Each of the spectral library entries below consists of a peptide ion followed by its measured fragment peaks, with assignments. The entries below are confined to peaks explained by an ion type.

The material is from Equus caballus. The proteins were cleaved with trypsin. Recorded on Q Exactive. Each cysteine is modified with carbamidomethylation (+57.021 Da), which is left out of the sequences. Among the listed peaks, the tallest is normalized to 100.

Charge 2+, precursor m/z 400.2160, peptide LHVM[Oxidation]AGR
BEGIN PEAKS
110.072: 100.0 (imm H)
158.092: 13.3 (y1-NH3)
175.119: 23.1 (y1)
209.140: 29.6 (internal HV-CO)
223.155: 24.7 (a2)
232.140: 7.2 (y2)
237.135: 13.8 (internal HV)
251.150: 61.8 (b2)
303.177: 4.3 (y3)
311.675: 40.1 (y6-CH4SO^2)
343.674: 30.9 (y6^2)
386.215: 39.9 (y4-CH4SO)
450.213: 13.6 (y4)
485.283: 88.4 (y5-CH4SO)
549.280: 24.8 (y5)
622.340: 7.3 (y6-CH4SO)
END PEAKS
Estimated probability: 99%